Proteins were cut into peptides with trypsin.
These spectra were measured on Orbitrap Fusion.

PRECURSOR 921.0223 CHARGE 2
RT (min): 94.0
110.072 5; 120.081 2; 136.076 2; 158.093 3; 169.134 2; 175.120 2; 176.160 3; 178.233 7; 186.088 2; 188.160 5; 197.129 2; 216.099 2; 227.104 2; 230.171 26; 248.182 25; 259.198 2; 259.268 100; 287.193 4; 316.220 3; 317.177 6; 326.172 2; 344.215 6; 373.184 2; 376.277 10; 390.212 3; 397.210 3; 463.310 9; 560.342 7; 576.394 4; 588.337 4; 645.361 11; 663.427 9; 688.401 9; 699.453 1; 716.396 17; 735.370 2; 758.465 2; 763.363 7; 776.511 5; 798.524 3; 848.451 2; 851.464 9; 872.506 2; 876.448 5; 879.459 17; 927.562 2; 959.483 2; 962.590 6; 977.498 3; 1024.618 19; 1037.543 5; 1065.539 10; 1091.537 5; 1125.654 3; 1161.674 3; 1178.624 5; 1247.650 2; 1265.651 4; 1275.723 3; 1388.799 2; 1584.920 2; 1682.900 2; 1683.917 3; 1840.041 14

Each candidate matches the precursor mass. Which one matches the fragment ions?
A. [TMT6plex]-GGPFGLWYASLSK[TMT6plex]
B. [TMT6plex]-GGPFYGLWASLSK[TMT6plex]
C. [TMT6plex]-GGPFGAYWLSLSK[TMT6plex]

(C)

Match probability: 99%
Ions assigned:
| m/z | ion |
|---|---|
| 376.277 | y1 |
| 463.310 | y2 |
| 576.394 | y3 |
| 663.427 | y4 |
| 776.511 | y5 |
| 962.590 | y6 |
| 1125.654 | y7 |
| 287.193 | b1 |
| 344.215 | b2 |
| 588.337 | b4 |
| 645.361 | b5 |
| 716.396 | b6 |
| 879.459 | b7 |
| 1065.539 | b8 |
| 1178.624 | b9 |
| 1265.651 | b10 |
| 1247.650 | b10-H2O |
| 259.198 | a1 |
| 316.220 | a2 |
| 560.342 | a4 |
| 688.401 | a6 |
| 851.464 | a7 |
| 1037.543 | a8 |
| 120.081 | immonium F |
| 136.076 | immonium Y |
| 230.171 | cleaved tag |